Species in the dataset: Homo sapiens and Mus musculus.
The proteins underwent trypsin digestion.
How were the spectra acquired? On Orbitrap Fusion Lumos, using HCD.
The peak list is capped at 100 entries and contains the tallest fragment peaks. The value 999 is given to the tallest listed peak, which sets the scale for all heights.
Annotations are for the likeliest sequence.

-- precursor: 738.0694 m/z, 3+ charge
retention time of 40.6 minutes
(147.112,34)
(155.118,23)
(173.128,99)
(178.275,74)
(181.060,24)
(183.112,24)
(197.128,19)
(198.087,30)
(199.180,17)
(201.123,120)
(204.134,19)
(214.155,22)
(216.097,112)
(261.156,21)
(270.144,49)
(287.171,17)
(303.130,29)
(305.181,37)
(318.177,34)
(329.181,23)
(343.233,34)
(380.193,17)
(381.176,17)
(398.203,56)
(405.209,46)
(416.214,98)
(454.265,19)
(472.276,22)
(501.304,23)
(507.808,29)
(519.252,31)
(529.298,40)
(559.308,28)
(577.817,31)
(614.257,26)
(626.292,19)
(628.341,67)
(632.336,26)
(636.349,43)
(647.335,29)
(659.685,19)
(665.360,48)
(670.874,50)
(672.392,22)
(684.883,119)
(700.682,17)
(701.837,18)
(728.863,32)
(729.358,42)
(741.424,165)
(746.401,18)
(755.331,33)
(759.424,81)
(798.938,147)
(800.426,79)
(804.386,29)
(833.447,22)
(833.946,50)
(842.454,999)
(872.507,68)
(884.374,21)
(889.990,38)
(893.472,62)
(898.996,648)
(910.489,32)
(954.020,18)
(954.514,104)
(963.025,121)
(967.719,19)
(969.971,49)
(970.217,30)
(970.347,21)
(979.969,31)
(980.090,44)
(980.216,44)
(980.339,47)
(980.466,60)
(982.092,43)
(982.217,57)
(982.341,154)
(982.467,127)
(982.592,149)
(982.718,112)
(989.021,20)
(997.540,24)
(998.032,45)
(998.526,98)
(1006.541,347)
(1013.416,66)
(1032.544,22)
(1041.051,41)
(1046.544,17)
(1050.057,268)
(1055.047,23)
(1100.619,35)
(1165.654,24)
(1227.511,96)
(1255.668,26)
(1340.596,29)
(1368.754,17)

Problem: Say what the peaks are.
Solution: y1 147.112, a2 173.128, b2-H2O 183.112, internal SQ-H2O 198.087, b2 201.123, y2 204.134, internal SQ 216.097, y3 261.156, b3-H2O 270.144, internal SSQ 303.130, y4 318.177, internal SQI 329.181, b4-H2O 398.203, y5 405.209, b4 416.214, a5 501.304, y6 519.252, b5 529.298, y12(2+) 577.817, y13(2+) 628.341, y7 632.336, y14(2+) 684.883, y15(2+) 741.424, y16(2+) 798.938, y9 800.426, y17-H2O(2+) 833.447, y17-NH3(2+) 833.946, y17(2+) 842.454, y18-H2O(2+) 889.990, y18(2+) 898.996, y19-H2O(2+) 954.020, y19-NH3(2+) 954.514, y19(2+) 963.025, y20-H2O(2+) 997.540, y20-NH3(2+) 998.032, y11 998.526, y20(2+) 1006.541, y21-H2O(2+) 1041.051, y21(2+) 1050.057, y13 1255.668, y14 1368.754

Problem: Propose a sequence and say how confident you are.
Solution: LSSQISDLLTRPTPALNSGGGK [99%]